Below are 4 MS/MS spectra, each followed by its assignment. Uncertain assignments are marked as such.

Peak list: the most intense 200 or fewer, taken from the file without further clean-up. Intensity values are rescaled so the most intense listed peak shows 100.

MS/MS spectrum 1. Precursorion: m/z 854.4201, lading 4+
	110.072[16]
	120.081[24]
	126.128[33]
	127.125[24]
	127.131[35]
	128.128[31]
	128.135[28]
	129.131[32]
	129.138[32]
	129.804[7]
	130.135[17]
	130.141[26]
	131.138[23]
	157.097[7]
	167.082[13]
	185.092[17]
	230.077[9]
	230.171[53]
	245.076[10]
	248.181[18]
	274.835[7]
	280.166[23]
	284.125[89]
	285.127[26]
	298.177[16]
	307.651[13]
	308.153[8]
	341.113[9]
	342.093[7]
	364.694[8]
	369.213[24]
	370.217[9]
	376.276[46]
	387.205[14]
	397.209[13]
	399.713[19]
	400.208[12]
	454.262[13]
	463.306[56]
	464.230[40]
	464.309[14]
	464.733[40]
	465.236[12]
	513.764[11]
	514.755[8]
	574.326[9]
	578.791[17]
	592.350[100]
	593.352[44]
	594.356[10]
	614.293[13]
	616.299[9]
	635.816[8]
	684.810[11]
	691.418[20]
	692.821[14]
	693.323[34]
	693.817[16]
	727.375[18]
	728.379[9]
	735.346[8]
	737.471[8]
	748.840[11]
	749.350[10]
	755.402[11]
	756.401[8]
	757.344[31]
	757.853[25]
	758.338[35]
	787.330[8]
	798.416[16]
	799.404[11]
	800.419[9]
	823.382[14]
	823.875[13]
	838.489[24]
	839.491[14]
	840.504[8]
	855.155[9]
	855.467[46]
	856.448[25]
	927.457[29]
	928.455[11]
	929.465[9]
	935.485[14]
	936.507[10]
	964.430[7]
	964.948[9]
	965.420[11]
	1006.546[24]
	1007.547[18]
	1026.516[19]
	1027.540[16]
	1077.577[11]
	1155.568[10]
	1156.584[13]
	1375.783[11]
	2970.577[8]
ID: [TMT6plex]-SHC[Carbamidomethyl]IAEVENDEMPADLPSLAAD[Dehydrated]FVESK[TMT6plex] - 85%
Explained intensity: 72%; Measured neutral mass: 3413.651 Da
Annotation: 110.07 immonium H | 120.08 immonium F | 126.13 reporter ion | 127.13 reporter ion | 127.13 reporter ion | 128.13 reporter ion | 128.14 reporter ion | 129.13 reporter ion | 129.14 reporter ion | 130.14 reporter ion | 130.14 reporter ion | 131.14 reporter ion | 157.10 internal PS-CO | 167.08 internal PS-H2O | 185.09 internal PS | 230.08 internal ND | 230.17 tag ion | 245.08 internal DE | 280.17 internal LPS-H2O | 284.13 internal PAD | 285.13 internal PAD isotope | 298.18 internal LPS | 307.65 b3^2+ | 308.15 b3^2+ isotope | 369.21 internal PSLA | 370.22 internal PSLA isotope | 376.28 y1 | 397.21 internal PADL | 399.71 b5^2+ | 454.26 b2 | 463.31 y2 | 464.23 b6^2+ | 464.31 y2 isotope | 464.73 b6^2+ isotope | 465.24 b6^2+ 2nd isotope | 513.76 b7^2+ | 592.35 y3 | 593.35 y3 isotope | 594.36 y3 2nd isotope | 614.29 b3 | 691.42 y4 | 692.82 b10^2+ | 727.38 b4 | 728.38 b4 isotope | 748.84 b11-NH3^2+ | 757.34 b11^2+ | 798.42 b5 | 838.49 y5 | 839.49 y5 isotope | 927.46 b6 | 928.46 b6 isotope | 929.47 b6 2nd isotope | 964.43 b15^2+ | 1006.55 y7 | 1007.55 y7 isotope | 1026.52 b7 | 1077.58 y8 | 1155.57 b8

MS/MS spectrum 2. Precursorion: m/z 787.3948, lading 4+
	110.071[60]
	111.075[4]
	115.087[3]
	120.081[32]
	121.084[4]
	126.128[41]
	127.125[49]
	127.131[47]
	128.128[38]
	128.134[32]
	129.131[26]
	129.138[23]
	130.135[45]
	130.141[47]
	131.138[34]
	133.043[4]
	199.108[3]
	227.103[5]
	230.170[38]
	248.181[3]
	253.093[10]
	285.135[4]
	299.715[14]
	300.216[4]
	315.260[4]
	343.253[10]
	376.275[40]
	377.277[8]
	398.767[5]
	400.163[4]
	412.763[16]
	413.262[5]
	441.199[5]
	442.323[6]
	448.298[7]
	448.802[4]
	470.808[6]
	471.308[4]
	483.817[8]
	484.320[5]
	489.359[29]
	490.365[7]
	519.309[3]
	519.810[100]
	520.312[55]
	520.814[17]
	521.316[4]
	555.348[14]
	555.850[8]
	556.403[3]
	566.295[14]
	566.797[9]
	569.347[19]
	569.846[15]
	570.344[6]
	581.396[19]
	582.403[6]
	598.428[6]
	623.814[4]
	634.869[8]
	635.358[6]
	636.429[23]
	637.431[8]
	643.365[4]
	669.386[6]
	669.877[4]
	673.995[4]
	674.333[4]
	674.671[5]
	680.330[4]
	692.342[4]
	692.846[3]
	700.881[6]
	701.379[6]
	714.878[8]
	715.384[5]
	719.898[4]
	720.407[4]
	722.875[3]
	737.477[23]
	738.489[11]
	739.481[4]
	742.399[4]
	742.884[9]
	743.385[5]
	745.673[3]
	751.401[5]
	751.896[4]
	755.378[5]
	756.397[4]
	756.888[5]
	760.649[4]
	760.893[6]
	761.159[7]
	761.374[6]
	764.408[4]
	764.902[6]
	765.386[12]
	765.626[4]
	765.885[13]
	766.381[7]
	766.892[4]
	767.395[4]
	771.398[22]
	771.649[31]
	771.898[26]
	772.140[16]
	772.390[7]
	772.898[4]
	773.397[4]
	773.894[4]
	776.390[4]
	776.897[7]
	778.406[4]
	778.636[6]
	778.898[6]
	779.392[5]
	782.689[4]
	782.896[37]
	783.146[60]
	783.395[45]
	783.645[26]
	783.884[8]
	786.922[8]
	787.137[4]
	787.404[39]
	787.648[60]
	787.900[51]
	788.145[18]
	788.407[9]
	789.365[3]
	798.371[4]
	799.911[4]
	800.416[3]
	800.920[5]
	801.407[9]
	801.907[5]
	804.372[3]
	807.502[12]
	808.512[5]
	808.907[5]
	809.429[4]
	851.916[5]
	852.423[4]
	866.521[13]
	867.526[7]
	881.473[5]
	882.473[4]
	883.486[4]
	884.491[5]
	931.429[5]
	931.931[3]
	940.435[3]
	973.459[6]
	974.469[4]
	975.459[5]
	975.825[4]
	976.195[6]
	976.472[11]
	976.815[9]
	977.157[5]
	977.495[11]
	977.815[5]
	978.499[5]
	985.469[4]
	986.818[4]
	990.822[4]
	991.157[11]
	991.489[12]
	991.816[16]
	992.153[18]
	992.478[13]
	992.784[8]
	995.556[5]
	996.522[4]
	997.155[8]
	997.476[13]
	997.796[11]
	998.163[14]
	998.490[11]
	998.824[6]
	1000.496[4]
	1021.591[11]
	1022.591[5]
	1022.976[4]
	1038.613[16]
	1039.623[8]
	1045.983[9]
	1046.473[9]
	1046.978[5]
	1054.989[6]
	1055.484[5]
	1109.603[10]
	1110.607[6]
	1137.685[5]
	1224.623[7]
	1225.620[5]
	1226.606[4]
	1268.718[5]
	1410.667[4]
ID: [TMT6plex]-LVRPEVDVMC[Carbamidomethyl]TAFH[Oxidation]DNEETFLK[TMT6plex] plus a sodium ion in place of a proton (+21.982 Da), site not determined - 80%; [TMT6plex]-LVRPEVDVM[Oxidation]C[Carbamidomethyl]TAFHDNEETFLK[TMT6plex], carrying a sodium ion in place of a proton (+21.982 Da) at an undetermined site - 10%
Same sequence; the site is what is uncertain.
Measured neutral mass: 3145.550 Da
Annotation (first sequence): 110.07 immonium H | 111.08 immonium H isotope | 120.08 immonium F | 121.08 immonium F isotope | 126.13 reporter ion | 127.13 reporter ion | 127.13 reporter ion | 128.13 reporter ion | 128.13 reporter ion | 129.13 reporter ion | 129.14 reporter ion | 130.14 reporter ion | 130.14 reporter ion | 131.14 reporter ion | 133.04 immonium C(cam) | 199.11 internal PE-CO | 227.10 internal PE | 230.17 tag ion | 299.72 b3^2+ | 300.22 b3^2+ isotope | 315.26 a1 | 343.25 b1 | 376.28 y1 | 377.28 y1 isotope | 412.76 b5^2+ | 413.26 b5^2+ isotope | 441.20 internal PEVD | 442.32 b2 | 489.36 y2 | 490.37 y2 isotope | 519.81 b7^2+ | 520.31 b7^2+ isotope | 520.81 b7^2+ 2nd isotope | 521.32 b7^2+ 3rd isotope | 569.35 b8^2+ | 569.85 b8^2+ isotope | 570.34 b8^2+ 2nd isotope | 581.40 b3-NH3 | 582.40 b3-NH3 isotope | 598.43 b3 | 623.81 y8^2+ | 634.87 b9^2+ | 636.43 y3 | 637.43 y3 isotope | 714.88 b10^2+ | 715.38 b10^2+ isotope | 737.48 y4 | 756.40 b11-H2O^2+ | 756.89 b11-NH3^2+ | 782.90 parent-H2O^4+ | 783.15 parent-NH3^4+ | 783.40 parent-NH3^4+ isotope | 783.65 parent-NH3^4+ 2nd isotope | 800.92 b12^2+ | 807.50 b5-NH3 | 808.51 b5-NH3 isotope | 866.52 y5 | 867.53 y5 isotope | 931.43 y13-NH3^2+ | 931.93 y13-NH3^2+ isotope | 995.56 y6 | 1021.59 b7-NH3 | 1022.59 b7-NH3 isotope | 1038.61 b7 | 1039.62 b7 isotope | 1045.98 y15-H2O^2+ | 1054.99 y15^2+ | 1055.48 y15^2+ isotope | 1109.60 y7 | 1110.61 y7 isotope | 1137.69 b8 | 1268.72 b9

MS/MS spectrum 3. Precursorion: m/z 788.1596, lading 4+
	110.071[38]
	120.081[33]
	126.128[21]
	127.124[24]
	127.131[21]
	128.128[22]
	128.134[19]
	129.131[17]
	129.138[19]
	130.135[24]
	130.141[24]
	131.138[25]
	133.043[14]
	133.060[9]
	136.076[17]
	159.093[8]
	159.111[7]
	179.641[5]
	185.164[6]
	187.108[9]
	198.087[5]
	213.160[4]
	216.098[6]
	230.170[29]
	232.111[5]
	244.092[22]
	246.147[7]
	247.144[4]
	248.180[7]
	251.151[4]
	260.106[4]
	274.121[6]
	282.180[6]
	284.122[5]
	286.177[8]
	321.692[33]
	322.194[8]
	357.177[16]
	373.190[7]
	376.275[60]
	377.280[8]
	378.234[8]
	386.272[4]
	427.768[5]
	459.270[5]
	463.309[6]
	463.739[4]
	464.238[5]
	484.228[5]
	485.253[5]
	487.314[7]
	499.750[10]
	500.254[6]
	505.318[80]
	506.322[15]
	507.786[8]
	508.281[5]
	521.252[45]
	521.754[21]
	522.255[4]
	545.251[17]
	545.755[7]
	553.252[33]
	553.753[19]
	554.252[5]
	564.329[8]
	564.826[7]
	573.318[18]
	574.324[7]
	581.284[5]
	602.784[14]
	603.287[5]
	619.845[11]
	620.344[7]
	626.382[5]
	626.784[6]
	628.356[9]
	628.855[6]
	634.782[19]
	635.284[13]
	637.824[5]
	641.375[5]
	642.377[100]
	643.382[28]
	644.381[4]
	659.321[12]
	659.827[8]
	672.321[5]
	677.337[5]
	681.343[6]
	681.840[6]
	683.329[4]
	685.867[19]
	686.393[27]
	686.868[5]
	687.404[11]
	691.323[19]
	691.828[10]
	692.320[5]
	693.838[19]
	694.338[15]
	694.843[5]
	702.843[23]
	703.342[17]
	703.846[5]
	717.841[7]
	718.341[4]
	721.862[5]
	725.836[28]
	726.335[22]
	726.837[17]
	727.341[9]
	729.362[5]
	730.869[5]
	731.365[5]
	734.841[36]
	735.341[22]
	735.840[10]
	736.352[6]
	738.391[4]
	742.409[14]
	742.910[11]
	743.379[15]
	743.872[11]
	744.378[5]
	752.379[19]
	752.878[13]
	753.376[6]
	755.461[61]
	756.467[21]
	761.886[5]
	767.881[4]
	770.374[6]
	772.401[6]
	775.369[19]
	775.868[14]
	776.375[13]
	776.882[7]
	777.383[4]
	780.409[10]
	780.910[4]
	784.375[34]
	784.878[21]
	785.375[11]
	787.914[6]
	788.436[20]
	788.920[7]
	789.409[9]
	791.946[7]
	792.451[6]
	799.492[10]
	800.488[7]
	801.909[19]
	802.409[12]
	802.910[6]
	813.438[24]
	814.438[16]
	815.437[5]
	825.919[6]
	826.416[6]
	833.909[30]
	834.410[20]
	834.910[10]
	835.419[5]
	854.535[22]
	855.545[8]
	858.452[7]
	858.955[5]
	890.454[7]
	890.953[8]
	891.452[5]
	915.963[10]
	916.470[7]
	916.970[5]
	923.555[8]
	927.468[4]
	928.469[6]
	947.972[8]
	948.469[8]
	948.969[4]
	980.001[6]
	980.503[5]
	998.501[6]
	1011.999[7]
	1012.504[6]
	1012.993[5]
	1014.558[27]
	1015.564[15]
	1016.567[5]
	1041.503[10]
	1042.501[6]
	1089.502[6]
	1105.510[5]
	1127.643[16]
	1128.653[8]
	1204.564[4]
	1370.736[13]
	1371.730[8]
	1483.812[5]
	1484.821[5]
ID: [TMT6plex]-RM[Oxidation]PC[Carbamidomethyl]AEDYLSVVLN[Deamidated]QLC[Carbamidomethyl]VLHEK[TMT6plex] - 70%; [TMT6plex]-RMP[Oxidation]C[Carbamidomethyl]AEDYLSVVLN[Deamidated]QLC[Carbamidomethyl]VLHEK[TMT6plex] - 25%
Same sequence; the site is what is uncertain.
Measured neutral mass: 3148.609 Da
Annotation (first sequence): 110.07 immonium H | 126.13 reporter ion | 127.12 reporter ion | 127.13 reporter ion | 128.13 reporter ion | 128.13 reporter ion | 129.13 reporter ion | 129.14 reporter ion | 130.14 reporter ion | 130.14 reporter ion | 131.14 reporter ion | 133.04 immonium C(cam) | 136.08 immonium Y | 159.11 internal SV-CO | 185.16 internal VL-CO | 187.11 internal SV | 213.16 internal VL | 216.10 internal N[Deamidated]Q-CO | 230.17 tag ion | 232.11 internal C[Carbamidomethyl]V-CO | 244.09 internal N[Deamidated]Q | 251.15 internal LH | 260.11 internal C[Carbamidomethyl]V | 274.12 internal LC[Carbamidomethyl] | 286.18 internal SVV | 321.69 y3^2+ | 322.19 y3^2+ isotope | 357.18 internal LN[Deamidated]Q | 373.19 internal LC[Carbamidomethyl]V | 376.28 y1 | 377.28 y1 isotope | 378.23 y4^2+ | 386.27 b1 | 427.77 y5^2+ | 505.32 y2 | 506.32 y2 isotope | 507.79 y6^2+ | 553.25 b7^2+ | 553.75 b7^2+ isotope | 554.25 b7^2+ 2nd isotope | 564.33 y7^2+ | 564.83 y7^2+ isotope | 619.85 y8-NH3^2+ | 620.34 y8-NH3^2+ isotope | 628.36 y8^2+ | 628.86 y8^2+ isotope | 634.78 b8^2+ | 635.28 b8^2+ isotope | 642.38 y3 | 643.38 y3 isotope | 644.38 y3 2nd isotope | 685.87 y9^2+ | 691.32 b9^2+ | 691.83 b9^2+ isotope | 725.84 b10-H2O^2+ | 726.34 b10-H2O^2+ isotope | 726.84 b10-H2O^2+ 2nd isotope | 727.34 b10-H2O^2+ 3rd isotope | 734.84 b10^2+ | 735.34 b10^2+ isotope | 735.84 b10^2+ 2nd isotope | 742.41 y10^2+ | 742.91 y10^2+ isotope | 755.46 y4 | 756.47 y4 isotope | 775.37 b11-H2O^2+ | 775.87 b11-H2O^2+ isotope | 776.38 b11-H2O^2+ 2nd isotope | 776.88 b11-H2O^2+ 3rd isotope | 784.38 b11^2+ | 784.88 b11^2+ isotope | 785.38 b11^2+ 2nd isotope | 791.95 y11^2+ | 792.45 y11^2+ isotope | 833.91 b12^2+ | 834.41 b12^2+ isotope | 834.91 b12^2+ 2nd isotope | 854.54 y5 | 855.55 y5 isotope | 890.45 b13^2+ | 890.95 b13^2+ isotope | 891.45 b13^2+ 2nd isotope | 947.97 b14^2+ | 948.47 b14^2+ isotope | 948.97 b14^2+ 2nd isotope | 1012.00 b15^2+ | 1012.50 b15^2+ isotope | 1014.56 y6 | 1015.56 y6 isotope | 1016.57 y6 2nd isotope | 1041.50 b7-CH4SO | 1042.50 b7-CH4SO isotope | 1127.64 y7 | 1128.65 y7 isotope | 1204.56 b8-CH4SO | 1370.74 y9 | 1371.73 y9 isotope | 1483.81 y10 | 1484.82 y10 isotope

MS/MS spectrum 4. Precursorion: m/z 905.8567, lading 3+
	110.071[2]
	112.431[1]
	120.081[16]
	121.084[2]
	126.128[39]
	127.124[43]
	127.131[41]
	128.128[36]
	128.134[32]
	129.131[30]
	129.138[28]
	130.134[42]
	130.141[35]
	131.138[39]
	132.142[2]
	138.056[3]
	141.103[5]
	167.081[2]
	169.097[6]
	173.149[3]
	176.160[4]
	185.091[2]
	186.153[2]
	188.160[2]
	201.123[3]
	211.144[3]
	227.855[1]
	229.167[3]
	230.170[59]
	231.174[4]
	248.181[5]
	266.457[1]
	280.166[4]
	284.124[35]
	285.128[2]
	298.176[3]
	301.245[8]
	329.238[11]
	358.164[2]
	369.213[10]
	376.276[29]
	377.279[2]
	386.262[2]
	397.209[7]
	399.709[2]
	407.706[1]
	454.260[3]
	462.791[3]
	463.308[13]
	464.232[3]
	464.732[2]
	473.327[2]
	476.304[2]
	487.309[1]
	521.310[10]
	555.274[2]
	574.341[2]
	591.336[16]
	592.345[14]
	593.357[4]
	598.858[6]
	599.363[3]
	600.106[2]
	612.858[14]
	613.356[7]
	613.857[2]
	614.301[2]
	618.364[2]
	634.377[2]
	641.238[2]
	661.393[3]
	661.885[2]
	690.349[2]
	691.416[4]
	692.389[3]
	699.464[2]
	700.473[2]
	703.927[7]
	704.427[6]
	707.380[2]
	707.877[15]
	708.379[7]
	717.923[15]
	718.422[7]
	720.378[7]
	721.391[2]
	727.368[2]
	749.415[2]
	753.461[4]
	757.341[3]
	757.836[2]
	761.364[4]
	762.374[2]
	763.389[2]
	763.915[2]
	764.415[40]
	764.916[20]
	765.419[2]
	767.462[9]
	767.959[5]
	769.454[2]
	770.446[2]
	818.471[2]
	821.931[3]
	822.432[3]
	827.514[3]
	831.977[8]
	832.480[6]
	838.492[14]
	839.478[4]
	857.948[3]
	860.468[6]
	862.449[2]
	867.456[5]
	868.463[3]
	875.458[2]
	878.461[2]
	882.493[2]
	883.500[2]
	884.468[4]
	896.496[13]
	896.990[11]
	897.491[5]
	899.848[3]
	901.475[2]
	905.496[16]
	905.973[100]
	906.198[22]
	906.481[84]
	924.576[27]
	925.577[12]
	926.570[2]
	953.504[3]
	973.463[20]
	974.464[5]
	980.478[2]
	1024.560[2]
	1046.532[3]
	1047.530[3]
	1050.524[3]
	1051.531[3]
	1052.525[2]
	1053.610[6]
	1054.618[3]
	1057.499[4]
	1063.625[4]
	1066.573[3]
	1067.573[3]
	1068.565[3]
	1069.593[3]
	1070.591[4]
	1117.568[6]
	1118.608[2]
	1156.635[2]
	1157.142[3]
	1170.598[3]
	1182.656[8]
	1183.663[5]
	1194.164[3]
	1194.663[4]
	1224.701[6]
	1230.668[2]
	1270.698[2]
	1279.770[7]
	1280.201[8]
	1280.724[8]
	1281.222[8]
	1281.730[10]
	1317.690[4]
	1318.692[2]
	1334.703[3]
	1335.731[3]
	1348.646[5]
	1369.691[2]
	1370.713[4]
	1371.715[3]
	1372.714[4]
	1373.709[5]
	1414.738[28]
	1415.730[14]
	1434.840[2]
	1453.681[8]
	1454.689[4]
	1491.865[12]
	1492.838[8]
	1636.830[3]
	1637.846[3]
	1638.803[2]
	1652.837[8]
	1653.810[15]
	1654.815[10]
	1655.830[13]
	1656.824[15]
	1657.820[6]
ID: [TMT6plex]-VFDEFK[TMT6plex]PLVEEPQN[Ammonia-loss]LIK[TMT6plex] - 45%; [TMT6plex]-VFDEFK[TMT6plex]PLVEEPQ[Ammonia-loss]NLIK[TMT6plex] - 30%
Same sequence; the site is what is uncertain.
Measured neutral mass: 2714.548 Da
Annotation (first sequence): 120.08 immonium F | 121.08 immonium F isotope | 126.13 reporter ion | 127.12 reporter ion | 127.13 reporter ion | 128.13 reporter ion | 128.13 reporter ion | 129.13 reporter ion | 129.14 reporter ion | 130.13 reporter ion | 130.14 reporter ion | 131.14 reporter ion | 132.14 reporter ion isotope | 230.17 tag ion | 231.17 tag ion isotope | 301.25 a1 | 329.24 b1 | 358.16 internal VEE | 376.28 y1 | 377.28 y1 isotope | 462.79 y6^2+ | 476.30 b2 | 591.34 b3 | 612.86 b6^2+ | 613.36 b6^2+ isotope | 613.86 b6^2+ 2nd isotope | 634.38 internal EFK[TMT6plex] | 661.39 b7^2+ | 699.46 y4 | 700.47 y4 isotope | 717.92 b8^2+ | 718.42 b8^2+ isotope | 720.38 b4 | 767.46 b9^2+ | 767.96 b9^2+ isotope | 827.51 y5 | 831.98 b10^2+ | 832.48 b10^2+ isotope | 867.46 b5 | 868.46 b5 isotope | 896.50 b11^2+ | 896.99 b11^2+ isotope | 897.49 b11^2+ 2nd isotope | 899.85 parent-H2O^3+ | 924.58 y6 | 925.58 y6 isotope | 1053.61 y7 | 1054.62 y7 isotope | 1182.66 y8 | 1183.66 y8 isotope | 1194.16 y16^2+ | 1194.66 y16^2+ isotope | 1224.70 b6 | 1434.84 b8 | 1491.87 y11

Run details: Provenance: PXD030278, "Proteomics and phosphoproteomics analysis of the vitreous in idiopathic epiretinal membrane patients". Origin (species): Homo sapiens. Vitreous lysed with protease and phosphatase inhibitors, acetone-precipitated, trypsin-digested, TMT-labelled, high-pH RP fractionated into 9 fractions, IMAC phosphopeptide enrichment; nanoLC-MS/MS on Orbitrap Exploris 480 with FAIMS, DDA HCD. Recorded for this sample: material: vitreous humor. The proteins were cleaved with trypsin. Instrument = Orbitrap Exploris 480; fragmentation = HCD.